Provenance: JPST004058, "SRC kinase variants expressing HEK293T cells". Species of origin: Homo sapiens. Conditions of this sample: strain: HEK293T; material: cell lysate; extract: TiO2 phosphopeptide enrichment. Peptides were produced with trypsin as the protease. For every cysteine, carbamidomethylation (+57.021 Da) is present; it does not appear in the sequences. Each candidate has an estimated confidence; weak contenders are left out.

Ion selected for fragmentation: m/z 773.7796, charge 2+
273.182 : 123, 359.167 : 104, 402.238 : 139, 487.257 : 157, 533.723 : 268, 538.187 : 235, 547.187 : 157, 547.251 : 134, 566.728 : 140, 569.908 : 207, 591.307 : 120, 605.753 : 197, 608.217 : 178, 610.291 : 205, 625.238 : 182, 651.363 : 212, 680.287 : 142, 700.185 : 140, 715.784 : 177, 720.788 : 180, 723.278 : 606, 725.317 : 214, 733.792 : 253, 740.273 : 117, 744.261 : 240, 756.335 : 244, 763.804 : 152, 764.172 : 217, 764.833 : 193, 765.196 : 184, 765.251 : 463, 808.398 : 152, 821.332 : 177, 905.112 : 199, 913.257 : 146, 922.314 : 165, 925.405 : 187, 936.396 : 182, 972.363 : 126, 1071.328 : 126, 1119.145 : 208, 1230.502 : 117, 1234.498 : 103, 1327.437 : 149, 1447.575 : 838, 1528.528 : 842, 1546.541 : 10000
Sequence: RPY(+79.97)QDMEY(+79.97)ER
Confidence: probable, 90%
Other contenders: none
Theoretical neutral mass: 1545.5361 Da; Backbone bonds with an ion: 3 of 9; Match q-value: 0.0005; Source protein: Isoform 5 of RNA-binding protein 10 (RBM10, P98175-5); Protein positions: 61-70; Organism: Homo sapiens; Measured neutral mass: 1545.545 Da
Peak labels: 547.19 y3; 608.22 b4-NH3; 625.24 b4; 740.27 b5; 765.25 p-NH3++; 922.31 y6; 1546.54 p